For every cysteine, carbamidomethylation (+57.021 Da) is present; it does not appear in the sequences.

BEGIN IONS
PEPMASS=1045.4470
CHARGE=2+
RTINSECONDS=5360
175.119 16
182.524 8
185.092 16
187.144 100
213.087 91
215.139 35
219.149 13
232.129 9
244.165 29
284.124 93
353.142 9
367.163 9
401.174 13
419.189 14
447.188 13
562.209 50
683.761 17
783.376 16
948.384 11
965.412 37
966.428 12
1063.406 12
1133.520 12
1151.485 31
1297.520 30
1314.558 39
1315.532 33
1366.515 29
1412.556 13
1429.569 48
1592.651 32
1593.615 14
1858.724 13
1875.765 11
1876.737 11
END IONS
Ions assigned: none
Candidate: none found
Measured neutral mass: 2088.879 Da

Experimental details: In terms of species, the sample is from Dreissena polymorpha. The peptides result from digestion with trypsin. The mass spectrometer used for acquisition was Q Exactive HF.